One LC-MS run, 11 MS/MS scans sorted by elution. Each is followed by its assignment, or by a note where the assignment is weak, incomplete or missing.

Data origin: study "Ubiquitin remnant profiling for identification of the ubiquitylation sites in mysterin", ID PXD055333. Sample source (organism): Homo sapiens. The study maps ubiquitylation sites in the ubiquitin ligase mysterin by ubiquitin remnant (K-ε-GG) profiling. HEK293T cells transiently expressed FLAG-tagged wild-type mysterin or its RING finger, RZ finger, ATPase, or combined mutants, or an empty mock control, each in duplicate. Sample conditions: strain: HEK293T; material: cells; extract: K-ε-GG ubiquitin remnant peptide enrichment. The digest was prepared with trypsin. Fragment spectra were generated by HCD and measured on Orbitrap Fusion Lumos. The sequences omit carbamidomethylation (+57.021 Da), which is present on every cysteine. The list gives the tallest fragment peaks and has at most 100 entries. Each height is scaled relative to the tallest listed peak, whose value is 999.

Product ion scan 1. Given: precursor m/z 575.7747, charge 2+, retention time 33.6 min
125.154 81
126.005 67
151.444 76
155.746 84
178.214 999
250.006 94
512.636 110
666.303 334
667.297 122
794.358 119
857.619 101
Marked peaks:
- 666.303: y5
- 794.358: y6
Best match: NK(gg)QPFSCR (prob. 90%)
Modifications: a diglycine remnant of ubiquitin on K2 | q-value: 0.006 | From protein: Very long chain fatty acid elongase 5 (ELOVL5, Q9NYP7) | Position in protein: 55-62 | Residues the ladder does not order: N1-K2, P4-R8

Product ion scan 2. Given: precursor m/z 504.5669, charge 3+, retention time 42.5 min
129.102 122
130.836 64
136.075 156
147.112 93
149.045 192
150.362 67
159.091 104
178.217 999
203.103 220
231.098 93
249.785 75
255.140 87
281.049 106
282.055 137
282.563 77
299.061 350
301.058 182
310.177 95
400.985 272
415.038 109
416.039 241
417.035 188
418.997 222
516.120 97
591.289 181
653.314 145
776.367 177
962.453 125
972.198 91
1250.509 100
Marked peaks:
- 147.112: y1
- 203.103: y3++
- 653.314: y5
- 231.098: b2
- 129.102: y1-H2O
Best match: TEADAEK(gg)TFEEK (prob. 90%)
Modifications: a diglycine remnant of ubiquitin on K7 | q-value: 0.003 | From protein: Nucleolin (NCL, P19338) | Position in protein: 438-449 | Residues the ladder does not order: T1-E2, A3-K7, T8-F9

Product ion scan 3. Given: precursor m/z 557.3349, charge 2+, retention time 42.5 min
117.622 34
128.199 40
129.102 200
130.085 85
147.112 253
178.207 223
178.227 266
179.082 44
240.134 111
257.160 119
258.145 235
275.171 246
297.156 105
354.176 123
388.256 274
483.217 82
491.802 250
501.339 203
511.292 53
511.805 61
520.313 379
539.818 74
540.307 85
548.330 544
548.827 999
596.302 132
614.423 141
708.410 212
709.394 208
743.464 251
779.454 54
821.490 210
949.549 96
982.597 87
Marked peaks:
- 147.112: y1
- 275.171: y2
- 388.256: y3
- 501.339: y4
- 614.423: y5
- 743.464: y6
- 129.102: y1-H2O
- 130.085: y1-NH3
- 257.160: y2-H2O
- 258.145: y2-NH3
- 354.176: b2-NH3
- 483.217: b3-NH3
- 596.302: b4-NH3
- 708.410: b5-H2O
- 709.394: b5-NH3
- 821.490: b6-H2O
- 949.549: b7-H2O
- 548.330: precursor-H2O++
- 548.827: precursor-NH3++
Best match: QK(gg)ELLLQK (prob. 99%)
Modifications: a diglycine remnant of ubiquitin on K2 | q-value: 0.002 | From protein: Outer dense fiber protein 2 (ODF2, Q5BJF6) | Position in protein: 252-259 | Residues the ladder does not order: Q1-K2

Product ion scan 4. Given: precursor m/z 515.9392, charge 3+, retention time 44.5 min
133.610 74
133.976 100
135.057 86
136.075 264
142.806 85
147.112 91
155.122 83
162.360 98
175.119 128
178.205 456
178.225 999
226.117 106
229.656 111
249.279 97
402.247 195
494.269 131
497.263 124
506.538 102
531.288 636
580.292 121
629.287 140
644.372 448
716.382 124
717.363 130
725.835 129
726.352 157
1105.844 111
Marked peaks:
- 175.119: y1
- 402.247: y3
- 531.288: y4
- 644.372: y5
- 136.075: imm Y
Best match: (pyro)-QK(gg)KQEYLEVQR (prob. 50%); or (pyro)-QKK(gg)QEYLEVQR (prob. 40%)
From protein: Hepatocyte growth factor-regulated tyrosine kinase substrate (HGS, O14964) | Position in protein: 519-529

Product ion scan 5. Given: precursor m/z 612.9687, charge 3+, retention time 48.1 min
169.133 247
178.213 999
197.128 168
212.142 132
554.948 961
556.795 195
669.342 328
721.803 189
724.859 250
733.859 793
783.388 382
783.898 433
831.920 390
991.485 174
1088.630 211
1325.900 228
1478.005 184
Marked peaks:
- 669.342: y9++
- 733.859: y10++
- 783.388: y11++
- 831.920: y12++
- 554.948: y12+++
- 724.859: y10-H2O++
Best match: SSPVEFECINEK(gg)KR (prob. 45%); or SSPVEFECINEKK(gg)R (prob. 45%)
From protein: Copine-3 (CPNE3, O75131) | Position in protein: 242-255

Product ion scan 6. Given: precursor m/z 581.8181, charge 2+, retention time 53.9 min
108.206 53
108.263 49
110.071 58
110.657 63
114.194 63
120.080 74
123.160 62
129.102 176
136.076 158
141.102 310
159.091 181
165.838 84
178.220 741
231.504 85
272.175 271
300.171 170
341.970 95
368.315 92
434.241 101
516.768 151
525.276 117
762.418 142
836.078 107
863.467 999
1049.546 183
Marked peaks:
- 762.418: y5
- 863.467: y6
- 1049.546: y7
- 525.276: y7++
- 300.171: b2
- 129.102: y1-H2O
- 516.768: y7-NH3++
- 434.241: b6-H2O++
- 272.175: a2
- 159.091: imm W
Best match: IWTEK(gg)IMK (prob. 85%); or IWTEKIMK(gg) (prob. 5%)
Modifications: a diglycine remnant of ubiquitin on K5 | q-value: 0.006 | From protein: Endophilin-B1 (SH3GLB1, Q9Y371) | Position in protein: 54-61 | Residues the ladder does not order: E4-K8

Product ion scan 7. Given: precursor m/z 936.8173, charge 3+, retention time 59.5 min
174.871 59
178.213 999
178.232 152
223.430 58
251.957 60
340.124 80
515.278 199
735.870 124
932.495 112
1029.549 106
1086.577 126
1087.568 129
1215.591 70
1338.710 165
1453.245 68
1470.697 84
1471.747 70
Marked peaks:
- 932.495: y10
- 1029.549: y11
- 515.278: y11++
- 1086.577: y12
- 735.870: y16++
- 1338.710: b12
Best match: AK(gg)AADRLPNLSSPSAEGPPGPPSGPAPR (prob. 60%); or something unlisted (prob. 40%)

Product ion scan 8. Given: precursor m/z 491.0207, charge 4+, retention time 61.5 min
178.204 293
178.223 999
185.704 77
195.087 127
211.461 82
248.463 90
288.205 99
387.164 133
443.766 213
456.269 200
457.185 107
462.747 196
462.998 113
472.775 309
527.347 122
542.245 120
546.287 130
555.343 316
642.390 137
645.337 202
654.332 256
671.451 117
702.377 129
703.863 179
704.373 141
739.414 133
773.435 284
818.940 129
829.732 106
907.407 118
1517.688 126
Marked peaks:
- 288.205: y2
- 546.287: y4
- 654.332: y9++
- 703.863: y10++
- 456.269: b3
- 555.343: b4
- 645.337: y9-H2O++
- 527.347: a4
Best match: RLWVVK(gg)FDKEEEIR (prob. 60%); or RLWVVKFDK(gg)EEEIR (prob. 25%)
From protein: Stalled ribosome sensor GCN1 (GCN1, Q92616) | Position in protein: 1129-1142

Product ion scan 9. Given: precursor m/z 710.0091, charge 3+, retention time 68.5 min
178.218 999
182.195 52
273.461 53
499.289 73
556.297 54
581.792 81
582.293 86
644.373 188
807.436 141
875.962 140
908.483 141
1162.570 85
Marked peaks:
- 644.373: y6
- 807.436: y7
- 908.483: y8
- 499.289: y4-NH3
Best match: NK(gg)YFFGEGYTYGAQLQK (prob. 60%); or something unlisted (prob. 40%)

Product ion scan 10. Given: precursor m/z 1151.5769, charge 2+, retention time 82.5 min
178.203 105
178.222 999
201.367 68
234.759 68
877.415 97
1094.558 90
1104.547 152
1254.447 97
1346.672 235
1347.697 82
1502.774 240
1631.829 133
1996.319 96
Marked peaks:
- 877.415: y7
- 1104.547: y9
- 1346.672: y10
- 1502.774: y12
- 1631.829: y13
- 1094.558: y18++
Best match: NLQSEVEGVK(gg)NIMTQNVER (prob. 90%)
Modifications: a diglycine remnant of ubiquitin on K10 | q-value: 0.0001 | From protein: Vesicle-associated membrane protein 8 (VAMP8, Q9BV40) | Position in protein: 15-33 | Residues the ladder does not order: L2-V6, G8-V9, N11-I12, M13-R19

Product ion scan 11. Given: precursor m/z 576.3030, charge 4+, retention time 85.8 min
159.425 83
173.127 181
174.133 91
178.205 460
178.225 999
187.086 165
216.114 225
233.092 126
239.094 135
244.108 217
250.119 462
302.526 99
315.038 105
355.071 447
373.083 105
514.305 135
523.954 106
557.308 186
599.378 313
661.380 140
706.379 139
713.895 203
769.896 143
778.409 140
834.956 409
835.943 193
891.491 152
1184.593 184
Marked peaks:
- 599.378: y5
- 713.895: y11++
- 778.409: y12++
- 834.956: y13++
- 891.491: y14++
- 244.108: b2
- 769.896: y12-NH3++
- 216.114: a2
Best match: GWNYILEK(gg)YDGHLPIEIK (prob. 90%)
Modifications: a diglycine remnant of ubiquitin on K8 | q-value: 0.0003 | From protein: Nicotinamide phosphoribosyltransferase (NAMPT, P43490) | Position in protein: 100-117 | Residues the ladder does not order: G1-W2, N3-Y4, K8-L13, P14-K18